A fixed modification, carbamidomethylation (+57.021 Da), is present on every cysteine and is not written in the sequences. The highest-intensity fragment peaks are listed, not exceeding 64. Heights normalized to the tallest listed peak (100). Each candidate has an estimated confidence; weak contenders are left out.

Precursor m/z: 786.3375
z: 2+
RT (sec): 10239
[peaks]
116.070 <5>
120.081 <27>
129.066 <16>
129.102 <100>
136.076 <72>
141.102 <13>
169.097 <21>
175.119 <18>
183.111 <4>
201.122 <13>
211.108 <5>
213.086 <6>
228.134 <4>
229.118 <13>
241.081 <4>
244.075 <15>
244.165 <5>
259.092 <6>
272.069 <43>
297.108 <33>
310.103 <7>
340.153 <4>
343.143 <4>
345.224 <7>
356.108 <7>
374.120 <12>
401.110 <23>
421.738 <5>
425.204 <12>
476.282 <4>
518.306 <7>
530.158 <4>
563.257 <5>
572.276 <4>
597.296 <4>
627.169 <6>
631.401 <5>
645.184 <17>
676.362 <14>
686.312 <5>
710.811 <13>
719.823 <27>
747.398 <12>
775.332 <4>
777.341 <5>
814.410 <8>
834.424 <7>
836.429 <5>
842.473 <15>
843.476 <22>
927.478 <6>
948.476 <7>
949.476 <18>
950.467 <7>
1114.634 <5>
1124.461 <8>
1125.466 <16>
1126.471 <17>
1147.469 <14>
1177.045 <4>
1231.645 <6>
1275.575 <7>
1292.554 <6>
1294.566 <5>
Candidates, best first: {"(pyro)-QCEEDLKNFKYD": "confident, 99%"}
Formula: C68H98N16O25S
Monoisotopic mass: 1570.6610 Da
Error: -0.3 ppm
Matched intensity: 49%
Bond coverage: 10 of 11
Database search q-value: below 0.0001
Protein match: ATP synthase subunit d, mitochondrial (TRIADDRAFT_36784, B3SCZ7)
Labelled peaks: 297.108 [y2]; 425.204 [y3]; 572.276 [y4]; 686.312 [y5]; 814.410 [y6]; 927.478 [y7]; 272.069 [b2]; 401.110 [b3]; 530.158 [b4]; 645.184 [b5]; 1147.469 [b9]; 1275.575 [b10]; 719.823 [b11^2]; 627.169 [b5-18]; 710.811 [b11-18^2]; 244.075 [a2]; 777.341 [precursor-18^2]; 201.122 [DL-28 internal]; 229.118 [DL internal]; 241.081 [EE-18 internal]; 259.092 [EE internal]; 356.108 [EED-18 internal]; 374.120 [EED internal]; 518.306 [KNFK internal]; 120.081 [imm F]; 136.076 [imm Y]
Likely co-fragmented peptide: YRNEPDSFDPAINSATTEAVR (3+), giving 175.119 [y1]; 345.224 [y3]; 563.257 [b4]; 676.362 [y6]; 747.398 [y7]; 775.332 [b6]; 948.476 [y9]; 1124.461 [b9]; 1292.554 [b11]

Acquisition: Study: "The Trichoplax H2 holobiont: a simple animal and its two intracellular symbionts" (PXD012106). Sample from Trichoplax sp. H2. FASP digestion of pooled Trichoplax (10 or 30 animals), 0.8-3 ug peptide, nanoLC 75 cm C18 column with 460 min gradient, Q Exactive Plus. Sample conditions: material: whole animals. Proteins were proteolysed with trypsin. The spectra were recorded with HCD fragmentation.